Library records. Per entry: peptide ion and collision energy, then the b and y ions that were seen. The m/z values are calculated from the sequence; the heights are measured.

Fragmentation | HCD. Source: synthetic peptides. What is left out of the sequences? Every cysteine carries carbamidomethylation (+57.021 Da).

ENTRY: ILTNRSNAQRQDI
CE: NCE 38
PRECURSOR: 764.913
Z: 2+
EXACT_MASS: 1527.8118
mz | RA | Annotation
----- | ----- | -----
132.102 | 2 | y1
227.175 | 11 | b2
247.129 | 2 | y2
328.223 | 2 | b3
531.289 | 2 | y4
544.284 | 1 | y9²⁺
577.823 | 11 | b10²⁺
598.367 | 3 | b5
601.305 | 1 | y10²⁺
641.852 | 6 | b11²⁺
651.829 | 3 | y11²⁺
659.347 | 3 | y5
699.366 | 41 | b12²⁺
708.371 | 100 | y12²⁺
730.384 | 4 | y6
799.442 | 3 | b7
844.427 | 3 | y7
870.479 | 5 | b8
931.459 | 9 | y8
998.538 | 5 | b9

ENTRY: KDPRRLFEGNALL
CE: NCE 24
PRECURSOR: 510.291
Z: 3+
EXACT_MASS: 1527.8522
mz | RA | Annotation
----- | ----- | -----
132.102 | 35 | y1
244.129 | 5 | b2
245.186 | 6 | y2
316.223 | 1 | y3
497.283 | 1 | b4
521.793 | 7 | b8²⁺
550.304 | 1 | b9²⁺
607.325 | 8 | b10²⁺
642.844 | 100 | b11²⁺
699.386 | 71 | b12²⁺
700.886 | 1 | y12²⁺
1042.579 | 1 | b8

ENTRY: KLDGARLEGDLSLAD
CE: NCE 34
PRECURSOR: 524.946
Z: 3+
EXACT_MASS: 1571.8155
mz | RA | Annotation
----- | ----- | -----
134.045 | 96 | y1
205.082 | 61 | y2
242.186 | 9 | b2
243.140 | 6 | b5²⁺
318.166 | 1 | y3
357.213 | 15 | b3
442.253 | 5 | b8²⁺
470.764 | 1 | b9²⁺
528.278 | 35 | b10²⁺
584.820 | 28 | b11²⁺
628.336 | 100 | b12²⁺
641.373 | 4 | b6
684.878 | 34 | b13²⁺
720.396 | 4 | b14²⁺
883.500 | 2 | b8
1055.548 | 3 | b10
1255.664 | 5 | b12

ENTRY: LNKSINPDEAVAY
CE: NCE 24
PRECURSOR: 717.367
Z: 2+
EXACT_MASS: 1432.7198
mz | RA | Annotation
----- | ----- | -----
182.081 | 48 | y1
228.134 | 8 | b2
253.118 | 100 | y2
352.187 | 8 | y3
356.229 | 5 | b3
423.224 | 3 | y4
441.738 | 4 | b8²⁺
443.261 | 6 | b4
506.259 | 20 | b9²⁺
541.777 | 71 | b10²⁺
552.266 | 1 | y5
556.345 | 12 | b5
591.312 | 46 | b11²⁺
626.830 | 30 | b12²⁺
660.825 | 1 | y12²⁺
667.293 | 1 | y6
670.388 | 41 | b6
764.346 | 25 | y7
767.441 | 1 | b7
878.389 | 5 | y8
882.468 | 4 | b8
1011.511 | 7 | b9
1078.505 | 1 | y10
1082.548 | 38 | b10
1181.616 | 43 | b11
1206.600 | 2 | y11
1252.653 | 10 | b12
1320.643 | 1 | y12

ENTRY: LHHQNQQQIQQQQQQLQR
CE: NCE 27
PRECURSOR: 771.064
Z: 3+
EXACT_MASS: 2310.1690
mz | RA | Annotation
----- | ----- | -----
175.119 | 19 | y1
251.150 | 8 | b2
303.178 | 19 | y2
388.209 | 11 | b3
416.262 | 16 | y3
443.718 | 13 | b7²⁺
507.747 | 100 | b8²⁺
528.781 | 9 | y8²⁺
544.320 | 22 | y4
564.289 | 49 | b9²⁺
592.810 | 9 | y9²⁺
628.318 | 35 | b10²⁺
630.311 | 6 | b5
672.379 | 25 | y5
692.347 | 23 | b11²⁺
756.377 | 15 | b12²⁺
758.369 | 11 | b6
800.437 | 32 | y6
820.406 | 13 | b13²⁺
884.435 | 12 | b14²⁺
886.428 | 14 | b7
928.496 | 28 | y7
948.465 | 8 | b15²⁺
1005.007 | 7 | b16²⁺
1014.486 | 18 | b8
1031.020 | 13 | y16²⁺
1056.554 | 41 | y8
1127.570 | 18 | b9
1184.613 | 37 | y9
1255.629 | 10 | b10
1297.697 | 9 | y10
1425.756 | 6 | y11

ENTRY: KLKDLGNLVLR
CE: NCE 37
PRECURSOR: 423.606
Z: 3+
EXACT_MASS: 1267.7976
mz | RA | Annotation
----- | ----- | -----
175.119 | 62 | y1
194.139 | 1 | y3²⁺
242.186 | 9 | b2
243.158 | 1 | b4²⁺
288.203 | 85 | y2
328.211 | 1 | b6²⁺
387.271 | 100 | y3
450.269 | 3 | y8²⁺
485.308 | 5 | b4
500.355 | 56 | y4
514.317 | 4 | y9²⁺
598.392 | 4 | b5
614.398 | 22 | y5
655.414 | 15 | b6
671.420 | 22 | y6
769.457 | 11 | b7
784.504 | 12 | y7
899.531 | 21 | y8
1027.626 | 1 | y9

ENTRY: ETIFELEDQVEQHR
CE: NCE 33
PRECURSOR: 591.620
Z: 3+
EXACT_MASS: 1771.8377
mz | RA | Annotation
----- | ----- | -----
156.593 | 1 | y2²⁺
175.119 | 32 | y1
231.098 | 23 | b2
312.178 | 34 | y2
334.677 | 3 | y5²⁺
344.182 | 4 | b3
398.707 | 8 | y6²⁺
440.236 | 42 | y3
456.220 | 28 | y7²⁺
491.250 | 4 | b4
520.741 | 39 | y8²⁺
569.279 | 92 | y4
577.283 | 100 | y9²⁺
641.805 | 69 | y10²⁺
668.347 | 53 | y5
715.339 | 95 | y11²⁺
733.377 | 1 | b6
771.881 | 17 | y12²⁺
796.406 | 33 | y6
822.405 | 2 | y13²⁺
862.419 | 1 | b7
911.433 | 64 | y7
1040.476 | 44 | y8
1153.560 | 24 | y9
1282.602 | 8 | y10
1429.671 | 1 | y11

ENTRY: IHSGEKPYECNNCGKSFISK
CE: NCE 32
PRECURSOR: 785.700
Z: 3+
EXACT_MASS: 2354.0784
mz | RA | Annotation
----- | ----- | -----
147.113 | 13 | y1
234.145 | 36 | y2
251.150 | 92 | b2
338.182 | 19 | b3
347.229 | 11 | y3
581.329 | 12 | y5
657.800 | 10 | y11²⁺
658.290 | 12 | b11²⁺
722.321 | 10 | y12²⁺
766.446 | 10 | y7
852.379 | 24 | y14²⁺
926.476 | 10 | y8
1009.459 | 22 | y17²⁺
1041.500 | 11 | b9
1052.975 | 100 | y18²⁺
1703.752 | 20 | y14

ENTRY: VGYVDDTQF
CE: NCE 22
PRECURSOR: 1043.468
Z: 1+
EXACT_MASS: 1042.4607
mz | RA | Annotation
----- | ----- | -----
294.145 | 10 | y2
320.160 | 15 | b3
395.193 | 5 | y3
419.229 | 14 | b4
510.219 | 5 | y4
534.256 | 25 | b5
625.246 | 22 | y5
649.283 | 41 | b6
724.315 | 17 | y6
750.330 | 58 | b7
878.389 | 100 | b8
887.378 | 16 | y7
944.400 | 7 | y8

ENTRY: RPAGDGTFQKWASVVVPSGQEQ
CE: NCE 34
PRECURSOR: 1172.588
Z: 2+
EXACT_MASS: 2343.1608
mz | RA | Annotation
----- | ----- | -----
147.076 | 6 | y1
254.161 | 3 | b2
276.119 | 8 | y2
404.178 | 1 | y3
461.199 | 4 | y4
497.247 | 36 | b5
548.231 | 3 | y5
622.812 | 4 | b11²⁺
645.284 | 100 | y6
655.316 | 4 | b7
658.331 | 7 | b12²⁺
701.847 | 3 | b13²⁺
707.870 | 5 | y13²⁺
744.352 | 17 | y7
751.381 | 5 | b14²⁺
800.915 | 7 | b15²⁺
802.384 | 6 | b8
850.449 | 2 | b16²⁺
924.468 | 5 | y17²⁺
930.443 | 18 | b9
1046.011 | 2 | y20²⁺
1058.538 | 14 | b10
1244.617 | 4 | b11
1315.654 | 7 | b12
1402.686 | 6 | b13
1414.733 | 4 | y13
1501.755 | 8 | b14
1600.823 | 17 | b15
1699.891 | 38 | b16

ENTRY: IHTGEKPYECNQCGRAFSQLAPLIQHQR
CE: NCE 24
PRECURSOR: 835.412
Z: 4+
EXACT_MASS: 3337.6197
mz | RA | Annotation
----- | ----- | -----
147.417 | 6 | y3³⁺
175.119 | 8 | y1
251.150 | 21 | b2
440.236 | 5 | y3
446.262 | 58 | y7²⁺
481.780 | 9 | y8²⁺
568.295 | 10 | y4
666.357 | 6 | b6
681.379 | 11 | y5
729.328 | 5 | b12²⁺
755.337 | 17 | b19³⁺
793.032 | 22 | b20³⁺
816.711 | 18 | b21³⁺
891.516 | 100 | y7
891.764 | 5 | y22³⁺
962.553 | 11 | y8
996.484 | 5 | y25³⁺
1030.166 | 17 | y26³⁺
1132.502 | 25 | b19²⁺
1189.044 | 14 | b20²⁺
1224.563 | 21 | b21²⁺